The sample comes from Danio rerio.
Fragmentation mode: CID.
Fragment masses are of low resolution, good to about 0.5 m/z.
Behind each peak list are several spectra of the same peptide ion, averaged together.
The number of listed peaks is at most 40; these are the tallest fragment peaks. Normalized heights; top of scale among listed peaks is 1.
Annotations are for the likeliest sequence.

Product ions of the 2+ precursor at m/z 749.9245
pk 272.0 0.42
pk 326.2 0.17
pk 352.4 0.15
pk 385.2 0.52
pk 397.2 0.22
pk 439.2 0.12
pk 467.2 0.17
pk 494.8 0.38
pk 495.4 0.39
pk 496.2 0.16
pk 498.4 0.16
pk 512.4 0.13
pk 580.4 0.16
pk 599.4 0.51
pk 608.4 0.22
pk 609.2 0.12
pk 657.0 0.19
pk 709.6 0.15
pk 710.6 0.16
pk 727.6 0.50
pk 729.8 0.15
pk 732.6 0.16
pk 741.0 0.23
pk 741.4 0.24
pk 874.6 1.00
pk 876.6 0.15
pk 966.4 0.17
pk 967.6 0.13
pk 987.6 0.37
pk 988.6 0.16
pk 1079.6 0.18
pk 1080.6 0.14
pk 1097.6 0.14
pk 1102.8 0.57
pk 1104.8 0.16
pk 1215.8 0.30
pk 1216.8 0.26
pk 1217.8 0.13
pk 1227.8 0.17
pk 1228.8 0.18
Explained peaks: 874.6 = y7 | 1102.8 = y9 | 385.2 = y3 | 599.4 = y5 | 727.6 = y6 | 272.0 = y2 | 494.8 = y8^2 | 987.6 = y8 | 1215.8 = y10 | 1216.8 = y10 M+1 | 741.0 = precursor-H2O^2 | 608.4 = y10^2 or b5-NH3 | 397.2 = b3 | 657.0 = y11^2 | 1227.8 = b10 | 498.4 = y4 | 988.6 = y8 M+1 | 1097.6 = b9-NH3 | 512.4 = b4
Possible sequences:
1. WPIDLFQTLLPR	near certain
PTMs: none
Formula: C73H111N17O17